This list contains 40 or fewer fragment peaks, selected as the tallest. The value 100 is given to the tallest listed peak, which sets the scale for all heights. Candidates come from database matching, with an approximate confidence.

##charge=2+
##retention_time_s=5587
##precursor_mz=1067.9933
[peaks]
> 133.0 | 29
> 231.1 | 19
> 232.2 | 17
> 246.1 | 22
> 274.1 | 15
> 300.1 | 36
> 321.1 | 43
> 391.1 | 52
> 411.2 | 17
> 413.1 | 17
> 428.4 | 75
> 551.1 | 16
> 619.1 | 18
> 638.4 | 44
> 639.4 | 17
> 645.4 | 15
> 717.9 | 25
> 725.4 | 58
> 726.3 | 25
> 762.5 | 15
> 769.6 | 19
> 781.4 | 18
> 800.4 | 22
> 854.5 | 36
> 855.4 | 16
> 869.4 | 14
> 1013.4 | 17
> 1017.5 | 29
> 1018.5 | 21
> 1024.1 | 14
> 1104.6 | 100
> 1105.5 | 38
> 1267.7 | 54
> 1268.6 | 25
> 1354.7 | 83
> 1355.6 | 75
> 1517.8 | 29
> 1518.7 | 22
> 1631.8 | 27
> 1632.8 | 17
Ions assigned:
mz,ion
232.2,y2 +GR
428.4,y4 +PV
638.4,y6 +PL
725.4,y7 +S
854.5,y8 +E
1104.6,y10 +SY
1267.7,y11 +Y
1354.7,y12 +S
1517.8,y13 +Y
1631.8,y14 +N
231.1,b2 +TE
391.1,b3 +C[Carbamidomethyl]
781.4,b6 +INY
411.2,y4-NH3
1013.4,b8-H2O
1017.5,y9 or y17^2
639.4,y6 isotope
726.3,y7 isotope
855.4,y8 isotope
1105.5,y10 isotope
1268.6,y11 isotope
1355.6,y12 isotope
1518.7,y13 isotope
1632.8,y14 isotope
Best match: TEC[Carbamidomethyl]INYSYSYESPLPVGR
Est. probability: 99%
Next best: none
Modified residues: carbamidomethylation on C3; Chemical formula: C94H139N23O32S; Mass error: +2.0 ppm; Intensity explained: 73%; Bond coverage: 12 of 17; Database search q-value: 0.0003; Protein: Proteasome subunit alpha type (LOC101266633, A0A3Q7GA27); Organism: Solanum lycopersicum

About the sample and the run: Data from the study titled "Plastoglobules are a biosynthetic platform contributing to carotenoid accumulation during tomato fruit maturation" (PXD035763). The sample was sourced from Solanum lycopersicum. Proteolytic enzyme: trypsin. Acquired on Orbitrap Exploris 480. Fragment tolerance: 0.5 m/z.